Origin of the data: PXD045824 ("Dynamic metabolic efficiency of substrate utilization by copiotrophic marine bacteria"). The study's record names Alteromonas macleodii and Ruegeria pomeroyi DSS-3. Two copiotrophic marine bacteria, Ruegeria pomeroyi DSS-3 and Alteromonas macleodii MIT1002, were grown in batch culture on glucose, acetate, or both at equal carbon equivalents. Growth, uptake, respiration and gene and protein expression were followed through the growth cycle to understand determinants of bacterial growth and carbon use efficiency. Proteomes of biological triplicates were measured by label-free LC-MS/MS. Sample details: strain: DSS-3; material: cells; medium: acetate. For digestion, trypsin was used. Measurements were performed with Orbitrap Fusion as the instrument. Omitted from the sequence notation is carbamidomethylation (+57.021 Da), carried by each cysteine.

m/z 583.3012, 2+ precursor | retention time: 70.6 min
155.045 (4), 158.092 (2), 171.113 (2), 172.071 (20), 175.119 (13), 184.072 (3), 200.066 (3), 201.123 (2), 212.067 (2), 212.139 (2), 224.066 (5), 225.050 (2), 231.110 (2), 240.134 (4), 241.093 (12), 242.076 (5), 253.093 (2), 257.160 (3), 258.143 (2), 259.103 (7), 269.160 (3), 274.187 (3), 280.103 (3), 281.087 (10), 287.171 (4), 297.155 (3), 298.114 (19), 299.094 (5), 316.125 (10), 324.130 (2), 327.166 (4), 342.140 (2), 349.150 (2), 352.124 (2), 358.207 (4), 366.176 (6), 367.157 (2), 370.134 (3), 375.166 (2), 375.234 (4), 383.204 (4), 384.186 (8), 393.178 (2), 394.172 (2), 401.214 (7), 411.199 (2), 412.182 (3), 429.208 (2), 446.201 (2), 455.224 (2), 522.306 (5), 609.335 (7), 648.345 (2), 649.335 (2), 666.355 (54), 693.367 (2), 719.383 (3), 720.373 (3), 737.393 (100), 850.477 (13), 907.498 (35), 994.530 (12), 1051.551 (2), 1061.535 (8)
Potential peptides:
1) NGSGIAGSFTVR	near certain, 99%
Mods: none
Mass error: -0.8 ppm
Intensity explained: 80%
Bond coverage: 11 of 11
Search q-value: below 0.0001
Protein: Large ribosomal subunit protein bL19 (rplS, Q5LNE8)
Neutral mass: 1164.588 Da
Interpreted peaks: b_2-NH3 at 155.045, y_1-NH3 at 158.092, GI internal at 171.113, b_2 at 172.071, y_1 at 175.119, TV internal at 201.123, a_3 at 231.110, SGI-H2O internal at 240.134, b_3-H2O at 241.093, b_3-NH3 at 242.076, y_2-NH3 at 257.160, SGI internal at 258.143, b_3 at 259.103, y_2 at 274.187, b_4-H2O at 298.114, b_4-NH3 at 299.094, b_4 at 316.125, y_3-NH3 at 358.207, y_3 at 375.234, GSFT internal at 393.178, a_5 at 401.214, b_5-H2O at 411.199, b_5-NH3 at 412.182, b_5 at 429.208, y_4 at 522.306, y_5 at 609.335, y_6-H2O at 648.345, y_6-NH3 at 649.335, y_6 at 666.355, y_7-H2O at 719.383, y_7-NH3 at 720.373, y_7 at 737.393, y_8 at 850.477, y_9 at 907.498, y_10 at 994.530, y_11 at 1051.551